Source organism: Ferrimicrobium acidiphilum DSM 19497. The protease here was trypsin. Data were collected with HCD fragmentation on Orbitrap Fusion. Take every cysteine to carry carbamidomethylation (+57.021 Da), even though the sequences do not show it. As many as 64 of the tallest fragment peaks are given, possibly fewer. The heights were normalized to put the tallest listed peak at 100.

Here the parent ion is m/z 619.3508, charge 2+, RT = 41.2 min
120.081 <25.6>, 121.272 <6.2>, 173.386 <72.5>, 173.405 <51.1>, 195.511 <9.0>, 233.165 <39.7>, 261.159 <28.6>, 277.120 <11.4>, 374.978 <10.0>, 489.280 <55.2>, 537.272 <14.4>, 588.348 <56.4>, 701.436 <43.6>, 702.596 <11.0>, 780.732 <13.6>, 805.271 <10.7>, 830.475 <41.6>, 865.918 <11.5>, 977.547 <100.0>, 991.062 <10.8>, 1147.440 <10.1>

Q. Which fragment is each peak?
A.
y5 489.280
y6 +V 588.348
y7 +L 701.436
y8 +E 830.475
y9 +F 977.547
b2 +LF 261.159
b4 +FE 537.272
a2 233.165
FE internal 277.120
imm. F 120.081

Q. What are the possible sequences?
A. LFFELVGASVR
Probability: 99%

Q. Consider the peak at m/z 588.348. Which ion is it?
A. Assignment for m/z 588.348: y6, i.e. the last 6 residues (VGASVR), charge 1+.

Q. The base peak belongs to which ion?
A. m/z 977.547 is due to y9, that is, the last 9 residues (FELVGASVR), charge 1+.

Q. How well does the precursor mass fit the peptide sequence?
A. Calculated m/z: 619.3506; error: +0.3 ppm.